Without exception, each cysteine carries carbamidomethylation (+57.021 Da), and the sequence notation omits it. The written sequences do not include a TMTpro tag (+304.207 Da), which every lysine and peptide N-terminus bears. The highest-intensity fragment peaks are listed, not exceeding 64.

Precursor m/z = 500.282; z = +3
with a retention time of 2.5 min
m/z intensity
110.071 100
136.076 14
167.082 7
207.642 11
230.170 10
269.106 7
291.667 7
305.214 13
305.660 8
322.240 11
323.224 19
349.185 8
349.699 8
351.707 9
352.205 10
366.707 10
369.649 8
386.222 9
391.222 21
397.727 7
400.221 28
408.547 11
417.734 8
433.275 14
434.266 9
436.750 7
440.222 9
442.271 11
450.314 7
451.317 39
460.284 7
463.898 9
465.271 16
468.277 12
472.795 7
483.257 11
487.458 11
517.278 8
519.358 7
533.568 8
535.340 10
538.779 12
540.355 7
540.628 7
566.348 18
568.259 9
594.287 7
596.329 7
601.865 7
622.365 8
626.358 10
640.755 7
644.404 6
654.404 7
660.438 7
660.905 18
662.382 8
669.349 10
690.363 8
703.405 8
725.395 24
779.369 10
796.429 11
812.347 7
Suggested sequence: YWAAHDK
Confidence: 0.90
PTMs: only the fixed ones | Formula: C58[13C]14H105N13[15N]4O17 | Monoisotopic mass: 1497.8225 Da | Bonds covered: 5 of 6 | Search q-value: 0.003 | Protein: Contactin-1 (CNTN1, Q12860) | Position in protein: 844-850 | Stretches of unproven order: W2-A3
Assignments:
immonium H: 110.071
immonium Y: 136.076
intact tag: 305.214
y3^2: 352.205
y1: 451.317
b1: 468.277
y2: 566.348
a2: 626.358
y3: 703.405
b3: 725.395
b4: 796.429

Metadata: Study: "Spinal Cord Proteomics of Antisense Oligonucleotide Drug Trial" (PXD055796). Sample species: Homo sapiens. Post-mortem spinal cord tissue from C9orf72 ALS patients treated with the antisense oligonucleotide BIIB078, untreated C9orf72 ALS cases and controls was profiled by global proteomics to assess target engagement and proteome changes. Samples were TMT-multiplexed in two batches, each fractionated offline by high-pH reversed-phase chromatography. Sample conditions: run type: fraction series; material: spinal cord tissue; extract: high-pH reversed-phase peptide fraction; fraction: 05. Proteolysis: trypsin. For these measurements the instrument was Orbitrap Astral and fragmentation was done by HCD.